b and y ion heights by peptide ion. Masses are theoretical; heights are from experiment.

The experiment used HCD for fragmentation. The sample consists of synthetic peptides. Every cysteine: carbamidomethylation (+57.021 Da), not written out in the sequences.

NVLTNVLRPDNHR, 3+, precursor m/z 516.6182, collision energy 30
175.119 54 y_1
214.119 97 b_2
312.178 4 y_2
327.203 24 b_3
397.704 10 y_6++
426.221 60 y_3
454.246 31 y_7++
503.781 27 y_8++
560.802 81 y_9++
611.326 352 y_10++
638.300 30 y_5
667.868 999 y_11++
717.402 27 y_12++

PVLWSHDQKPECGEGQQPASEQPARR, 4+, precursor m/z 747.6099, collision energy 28
175.119 117 y_1
197.128 685 b_2
310.213 370 b_3
314.188 89 y_5++
506.270 110 y_9++
546.285 247 b_9++
574.263 79 b_15+++
632.959 503 y_17+++
659.333 89 b_11++
662.839 208 y_12++
675.657 92 y_18+++
718.343 125 y_19+++
739.348 396 b_12++
755.871 216 y_14++
756.686 212 y_20+++
802.372 350 y_21+++
831.383 999 y_22+++
832.380 359 b_14++
835.410 207 b_7
835.887 301 y_15++
893.409 762 y_23+++
931.104 882 y_24+++
948.935 851 y_17++
964.126 98 y_25+++
1077.011 99 y_19++
1091.563 199 b_9

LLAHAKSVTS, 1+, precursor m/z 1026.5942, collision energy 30
298.213 19 b_3
435.271 492 b_4
506.309 999 b_5
521.293 241 y_5
592.330 213 y_6
634.404 485 b_6
721.436 341 b_7
729.389 224 y_7
800.426 104 y_8
820.504 502 b_8
913.510 25 y_9
921.552 277 b_9

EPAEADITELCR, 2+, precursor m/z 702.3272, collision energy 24
175.119 77 y_1
227.103 28 b_2
298.140 26 b_3
335.150 227 y_2
396.208 5 y_6++
427.182 46 b_4
448.234 239 y_3
489.240 12 y_8++
498.219 41 b_5
553.761 47 y_9++
577.276 281 y_4
589.280 89 y_10++
613.246 24 b_6
637.806 164 y_11++
678.324 999 y_5
726.330 25 b_7
791.408 365 y_6
827.378 12 b_8
906.435 769 y_7
956.421 7 b_9
977.472 705 y_8
1069.505 6 b_10
1106.515 129 y_9
1177.552 137 y_10
1274.604 5 y_11

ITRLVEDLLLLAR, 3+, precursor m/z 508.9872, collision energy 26
175.119 41 y_1
180.124 5 y_3++
215.139 9 b_2
236.666 77 y_4++
242.666 2 b_4++
246.156 158 y_2
292.200 4 b_5++
293.208 81 y_5++
349.750 17 y_6++
356.721 23 b_6++
359.240 561 y_3
371.240 12 b_3
414.235 181 b_7++
470.777 180 b_8++
471.785 8 y_8++
472.324 999 y_4
484.324 16 b_4
527.319 70 b_9++
583.393 52 b_5
583.861 17 b_10++
585.408 424 y_5
655.911 24 y_11++
698.492 32 y_6
706.435 57 y_12++
712.435 51 b_6
813.519 39 y_7
827.462 348 b_7
940.546 444 b_8
942.562 33 y_8
1053.630 158 b_9
1166.714 19 b_10

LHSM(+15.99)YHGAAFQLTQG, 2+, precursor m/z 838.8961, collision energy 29
204.098 261 y_2
251.150 422 b_2
305.146 339 y_3
338.182 49 b_3
457.203 82 b_8++
492.721 210 b_9++
546.288 99 y_5
566.256 153 b_10++
630.285 999 b_11++
686.827 382 b_12++
737.351 170 b_13++
785.340 119 b_6
801.380 102 b_14++
892.452 47 y_9
913.398 116 b_8
984.436 180 b_9
1131.504 206 b_10
1259.563 214 b_11
1372.647 137 b_12
1426.642 64 y_13
1473.694 45 b_13

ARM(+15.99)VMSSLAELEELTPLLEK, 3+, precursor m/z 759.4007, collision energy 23
147.113 105 y_1
276.155 188 y_2
389.239 112 y_3
390.181 27 b_7++
446.723 86 b_8++
482.241 147 b_9++
536.300 35 y_9++
546.762 546 b_10++
592.842 110 y_10++
599.376 857 y_5
603.305 357 b_11++
605.290 71 b_5
657.364 35 y_11++
667.826 389 b_12++
700.424 999 y_6
732.347 622 b_13++
779.354 34 b_7
788.889 247 b_14++
813.508 539 y_7
839.413 281 b_15++
887.939 34 b_16++
892.438 210 b_8
942.551 516 y_8
963.475 250 b_9
1071.593 491 y_9
1092.518 359 b_10
1184.677 140 y_10
1205.602 120 b_11

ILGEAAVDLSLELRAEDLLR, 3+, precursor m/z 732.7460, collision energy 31
175.119 48 y_1
227.175 240 b_2
284.197 79 b_3
288.203 7 y_2
401.287 139 y_3
413.239 34 b_4
484.277 14 b_5
493.293 26 y_8++
516.314 17 y_4
555.314 15 b_6
557.814 4 y_9++
614.356 11 y_10++
645.357 9 y_5
654.382 5 b_7
657.872 40 y_11++
714.414 145 y_12++
716.394 10 y_6
769.409 4 b_8
771.928 181 y_13++
821.462 217 y_14++
856.981 260 y_15++
892.499 342 y_16++
957.021 67 y_17++
969.525 4 b_10
985.531 999 y_18++
1042.073 139 y_19++

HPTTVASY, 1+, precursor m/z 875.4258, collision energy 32
182.081 22 y_1
235.119 999 b_2
269.113 35 y_2
336.167 32 b_3
340.150 29 y_3
437.214 31 b_4
439.219 8 y_4
536.283 56 b_5
540.266 7 y_5
607.320 49 b_6
641.314 11 y_6
694.352 40 b_7
738.367 55 y_7

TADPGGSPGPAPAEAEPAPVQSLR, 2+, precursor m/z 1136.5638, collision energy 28
173.092 10 b_2
175.119 71 y_1
288.119 40 b_3
288.203 29 y_2
375.235 83 y_3
385.172 19 b_4
442.193 26 b_5
499.215 41 b_6
503.294 75 y_4
586.247 447 b_7
602.362 5 y_5
682.862 31 y_13++
683.299 20 b_8
699.415 218 y_6
740.321 52 b_9
766.907 37 y_15++
770.452 19 y_7
795.418 20 y_16++
837.374 8 b_10
843.944 999 y_17++
867.505 364 y_8
887.460 92 y_18++
908.411 126 b_11
915.971 17 y_19++
944.482 5 y_20++
993.008 420 y_21++
996.547 79 y_9
1005.464 3 b_12
1050.521 47 y_22++
1067.584 76 y_10
1076.501 18 b_13
1196.627 51 y_11
1205.543 12 b_14
1267.664 12 y_12
1276.580 16 b_15
1364.717 287 y_13
1405.623 31 b_16
1435.754 10 y_14
1532.807 55 y_15
1573.713 13 b_18
1589.828 32 y_16
1686.881 118 y_17
1769.834 2 b_20
1773.913 6 y_18
1830.934 3 y_19
1887.956 3 y_20

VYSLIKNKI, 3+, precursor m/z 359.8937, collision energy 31
132.102 231 y_1
260.197 371 y_2
364.755 140 y_6++
374.240 591 y_3
408.271 313 y_7++
489.803 165 y_8++
502.335 999 y_4
615.419 820 y_5
728.503 255 y_6
815.535 447 y_7

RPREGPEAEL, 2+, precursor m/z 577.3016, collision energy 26
132.102 74 y_1
254.161 416 b_2
410.262 153 b_3
411.714 773 b_7++
447.233 136 b_8++
511.754 999 b_9++
615.298 117 y_6
900.442 387 y_8
997.495 184 y_9